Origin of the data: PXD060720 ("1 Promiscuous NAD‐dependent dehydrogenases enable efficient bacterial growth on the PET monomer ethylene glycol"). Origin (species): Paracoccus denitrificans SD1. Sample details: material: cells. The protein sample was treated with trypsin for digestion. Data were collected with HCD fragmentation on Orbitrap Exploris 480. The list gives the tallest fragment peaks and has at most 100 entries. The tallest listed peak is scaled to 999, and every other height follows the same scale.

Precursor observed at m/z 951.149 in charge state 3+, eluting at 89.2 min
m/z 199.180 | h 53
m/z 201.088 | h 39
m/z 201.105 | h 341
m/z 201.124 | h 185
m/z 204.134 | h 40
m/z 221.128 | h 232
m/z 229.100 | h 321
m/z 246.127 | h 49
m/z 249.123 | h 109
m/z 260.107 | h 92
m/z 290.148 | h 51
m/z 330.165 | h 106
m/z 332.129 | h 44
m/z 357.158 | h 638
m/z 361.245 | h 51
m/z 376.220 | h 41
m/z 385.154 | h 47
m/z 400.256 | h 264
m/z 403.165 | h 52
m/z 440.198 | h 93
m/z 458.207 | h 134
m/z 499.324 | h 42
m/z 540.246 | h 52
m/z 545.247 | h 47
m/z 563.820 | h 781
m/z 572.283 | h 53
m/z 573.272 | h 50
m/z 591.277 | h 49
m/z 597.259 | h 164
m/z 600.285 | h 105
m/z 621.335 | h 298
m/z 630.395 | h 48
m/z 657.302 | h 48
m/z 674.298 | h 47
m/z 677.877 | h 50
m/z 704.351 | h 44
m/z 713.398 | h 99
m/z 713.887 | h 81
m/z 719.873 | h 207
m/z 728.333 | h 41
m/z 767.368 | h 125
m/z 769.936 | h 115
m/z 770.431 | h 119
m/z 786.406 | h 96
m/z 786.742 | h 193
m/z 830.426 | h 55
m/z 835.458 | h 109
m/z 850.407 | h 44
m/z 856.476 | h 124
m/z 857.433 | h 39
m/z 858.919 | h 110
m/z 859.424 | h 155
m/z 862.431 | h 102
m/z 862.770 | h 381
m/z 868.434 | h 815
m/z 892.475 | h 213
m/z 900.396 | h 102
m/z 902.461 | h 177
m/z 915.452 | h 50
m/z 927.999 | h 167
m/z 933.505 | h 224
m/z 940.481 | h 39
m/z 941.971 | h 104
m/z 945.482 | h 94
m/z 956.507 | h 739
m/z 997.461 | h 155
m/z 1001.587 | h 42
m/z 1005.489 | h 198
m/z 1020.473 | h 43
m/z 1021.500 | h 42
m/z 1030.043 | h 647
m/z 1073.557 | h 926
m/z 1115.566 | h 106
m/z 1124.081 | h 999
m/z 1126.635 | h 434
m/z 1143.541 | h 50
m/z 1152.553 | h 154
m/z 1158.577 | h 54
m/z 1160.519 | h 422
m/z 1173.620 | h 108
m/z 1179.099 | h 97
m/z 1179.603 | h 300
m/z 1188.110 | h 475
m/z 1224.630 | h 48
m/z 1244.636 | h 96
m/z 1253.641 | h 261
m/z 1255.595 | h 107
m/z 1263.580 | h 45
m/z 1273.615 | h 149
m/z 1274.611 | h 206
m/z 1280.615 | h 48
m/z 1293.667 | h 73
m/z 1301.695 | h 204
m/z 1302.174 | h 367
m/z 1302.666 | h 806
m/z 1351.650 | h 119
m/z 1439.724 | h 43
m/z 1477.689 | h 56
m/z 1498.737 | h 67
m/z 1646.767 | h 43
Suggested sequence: FTPMQTSFGANMLALN(deam)GGRPEQLTLR (confident, 99%)
Modified residues: deamidation on N16 | Elemental formula: C124H199N35O38S2 | Theoretical neutral mass: 2850.4157 Da | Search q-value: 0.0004 | From protein: DNA gyrase subunit A (gyrA, A1B8T7) | Protein's organism: Paracoccus denitrificans | Measured neutral mass: 2850.425 Da
Ions assigned:
  1124.08 y21++
  1073.56 y20++
  1302.67 y24++ iso1
  563.82 y10++
  956.51 y18++
  1030.04 y19++
  357.16 int PMQ
  1188.11 y22++
  1126.64 y10
  1302.17 y24++
  201.11 int PM-CO
  229.10 int PM
  1179.60 y22-NH3++
  621.34 y11++
  1253.64 y23++
  221.13 a2
  892.48 y16++
  928.00 y17++
  1273.62 b24-H2O++
  458.21 int TPMQ
  770.43 y14++ iso1
  769.94 y14++
  249.12 b2
  835.46 y15++
  1115.57 y21-NH3++
  713.40 y13++
  1179.10 y22-H2O++
  1244.64 y23-H2O++
  945.48 parent-NH3+++
  260.11 int MQ
  677.88 y12++
  630.40 y5
  1224.63 y11-NH3